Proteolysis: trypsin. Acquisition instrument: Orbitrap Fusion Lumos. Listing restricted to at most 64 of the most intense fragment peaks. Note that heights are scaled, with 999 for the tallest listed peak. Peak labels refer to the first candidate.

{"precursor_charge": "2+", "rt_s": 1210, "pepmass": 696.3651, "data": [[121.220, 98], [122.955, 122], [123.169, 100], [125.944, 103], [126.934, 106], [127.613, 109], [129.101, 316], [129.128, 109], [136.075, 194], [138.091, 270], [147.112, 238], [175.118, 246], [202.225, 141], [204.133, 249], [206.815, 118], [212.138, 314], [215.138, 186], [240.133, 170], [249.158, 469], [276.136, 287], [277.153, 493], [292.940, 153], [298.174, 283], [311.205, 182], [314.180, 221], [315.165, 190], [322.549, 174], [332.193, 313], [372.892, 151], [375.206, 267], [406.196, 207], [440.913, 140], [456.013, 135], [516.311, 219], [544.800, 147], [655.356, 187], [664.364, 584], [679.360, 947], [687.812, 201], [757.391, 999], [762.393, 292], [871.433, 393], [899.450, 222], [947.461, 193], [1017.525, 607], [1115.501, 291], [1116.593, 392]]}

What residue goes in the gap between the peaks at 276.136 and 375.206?
That is a gap of 99.070, so it matches valine (V) (residue mass 99.068).

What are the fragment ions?
147.112 [y1] | 204.133 [y2] | 332.193 [y3] | 516.311 [y5] | 1017.525 [y10] | 1116.593 [y11] | 276.136 [b2] | 375.206 [b3] | 947.461 [b9] | 129.101 [y1-H2O] | 314.180 [y3-H2O] | 315.165 [y3-NH3] | 212.138 [b2-CH4SO] | 311.205 [b3-CH4SO] | 664.364 [precursor-CH4SO^2]

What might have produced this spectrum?
M(+15.99)KVSNATQAIQGK
P(correct): 99%